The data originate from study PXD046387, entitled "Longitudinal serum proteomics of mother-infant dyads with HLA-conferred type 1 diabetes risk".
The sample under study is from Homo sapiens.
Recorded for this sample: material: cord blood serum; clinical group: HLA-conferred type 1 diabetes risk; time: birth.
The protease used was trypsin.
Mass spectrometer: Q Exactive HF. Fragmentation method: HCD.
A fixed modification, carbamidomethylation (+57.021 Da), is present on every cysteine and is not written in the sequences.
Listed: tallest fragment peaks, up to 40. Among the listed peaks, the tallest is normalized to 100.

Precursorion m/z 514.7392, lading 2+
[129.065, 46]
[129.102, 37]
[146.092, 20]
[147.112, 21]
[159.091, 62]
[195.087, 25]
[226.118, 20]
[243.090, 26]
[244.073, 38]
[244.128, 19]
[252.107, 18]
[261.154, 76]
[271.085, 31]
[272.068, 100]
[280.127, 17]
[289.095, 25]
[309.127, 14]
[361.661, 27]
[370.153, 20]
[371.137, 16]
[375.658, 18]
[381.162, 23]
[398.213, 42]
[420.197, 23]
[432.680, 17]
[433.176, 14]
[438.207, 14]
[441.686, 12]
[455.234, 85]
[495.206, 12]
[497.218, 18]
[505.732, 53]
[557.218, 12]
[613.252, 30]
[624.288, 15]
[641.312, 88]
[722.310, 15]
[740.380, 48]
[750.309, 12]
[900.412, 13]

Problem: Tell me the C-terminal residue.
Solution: Lysine (K).

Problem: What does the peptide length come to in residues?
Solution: Length: 8 residues.

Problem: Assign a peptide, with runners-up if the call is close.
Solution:
  QCVWGHNK, 99%

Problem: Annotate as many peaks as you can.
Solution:
- 129.102: y1-H2O
- 147.112: y1
- 159.091: Imm-W
- 195.087: internal GH
- 244.128: y2-NH3
- 252.107: internal HN
- 261.154: y2
- 271.085: b2-H2O
- 272.068: b2-NH3
- 289.095: b2
- 309.127: internal GHN
- 370.153: b3-H2O
- 371.137: b3-NH3
- 375.658: b6-H2O^2
- 381.162: internal WGH
- 398.213: y3
- 432.680: b7-H2O^2
- 433.176: b7-NH3^2
- 438.207: y4-NH3
- 441.686: b7^2
- 455.234: y4
- 495.206: internal WGHN
- 505.732: parent-H2O^2
- 557.218: b4-NH3
- 613.252: b5-H2O
- 624.288: y5-NH3
- 641.312: y5
- 740.380: y6
- 750.309: b6-H2O
- 900.412: y7

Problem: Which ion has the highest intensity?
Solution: The peak at m/z 272.068 is the ion b2-NH3, which here means the first 2 residues (QC), charge 1+ after loss of ammonia.

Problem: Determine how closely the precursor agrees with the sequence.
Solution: The m/z calculates to 514.7402, so the error is -1.9 ppm.

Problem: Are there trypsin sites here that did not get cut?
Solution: Missed cleavages: none.